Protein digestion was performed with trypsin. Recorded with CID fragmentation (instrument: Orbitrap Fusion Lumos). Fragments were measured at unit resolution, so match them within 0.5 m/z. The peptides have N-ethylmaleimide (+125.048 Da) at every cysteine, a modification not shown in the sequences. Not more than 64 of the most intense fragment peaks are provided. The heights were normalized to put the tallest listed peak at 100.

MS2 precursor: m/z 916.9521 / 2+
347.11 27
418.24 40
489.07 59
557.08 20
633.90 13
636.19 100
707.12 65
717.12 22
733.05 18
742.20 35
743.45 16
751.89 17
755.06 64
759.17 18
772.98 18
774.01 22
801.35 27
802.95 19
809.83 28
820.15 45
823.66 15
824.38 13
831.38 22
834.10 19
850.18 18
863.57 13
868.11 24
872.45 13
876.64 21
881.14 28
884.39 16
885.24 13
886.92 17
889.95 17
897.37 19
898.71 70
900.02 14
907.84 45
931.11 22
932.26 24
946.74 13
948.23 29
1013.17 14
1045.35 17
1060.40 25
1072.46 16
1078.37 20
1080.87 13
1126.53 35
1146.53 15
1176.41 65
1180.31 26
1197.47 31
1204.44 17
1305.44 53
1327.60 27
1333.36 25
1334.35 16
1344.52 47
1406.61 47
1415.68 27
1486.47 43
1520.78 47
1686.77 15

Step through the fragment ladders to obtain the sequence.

The uncharged mass of the precursor at m/z 916.9521 (2+) is 1831.890 Da.

y series, C-terminal end first, starting from the mass of water plus a proton (19.018):
y? 347.11: +328.09 = a gap that this step does not resolve
y? 418.24: +71.13 = A
y? 489.07: +70.83 = A
y? 636.19: +147.12 = F
y? 707.12: +70.93 = A
y? 820.15: +113.03 = L/I
y? 948.23: +128.08 = K/Q
y? 1176.41: +228.18 = C(+125.05)
y? 1305.44: +129.03 = E
y? 1406.61: +101.17 = T
y? 1520.78: +114.17 = N
Step from the final y ion to the whole peptide (MH+): 312.12 = tentatively R + R

b series read N-terminus first; origin at a proton (1.007):
b? 1013.17: +1012.16 = a gap that this step does not resolve
b? 1126.53: +113.36 = L/I
b? 1197.47: +70.94 = A
b? 1344.52: +147.05 = F
b? 1415.68: +71.16 = A
b? 1486.47: +70.79 = A
The last b ion falls 328.42 short of MH+ minus water, which corresponds to a gap that this step does not resolve

What the steps support is <312.12>NTEC(K/Q)LAFAA<328.09>; they leave the rest open. L stands for leucine or isoleucine, which have the same mass.

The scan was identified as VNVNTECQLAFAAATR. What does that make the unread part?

- VNV: calculated 312.180, observed 312.12
- ATR: calculated 328.186, observed 328.09
Calculated mass 1831.889 Da; observed 1831.890 Da.

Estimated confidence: almost certain, 99%
Peak assignments: y3 at 347.11, y4 at 418.24, y5 at 489.07, y6 at 636.19, y7 at 707.12, y13-H2O^2 at 751.89, y8 at 820.15, b7-NH3 at 868.11, precursor-H2O^2 at 907.84, y9 at 948.23, b8 at 1013.17, b9 at 1126.53, y10 at 1176.41, b10-NH3 at 1180.31, b10 at 1197.47, y11 at 1305.44, b11-NH3 at 1327.60, b11 at 1344.52, y12 at 1406.61, b12 at 1415.68, b13 at 1486.47, y13 at 1520.78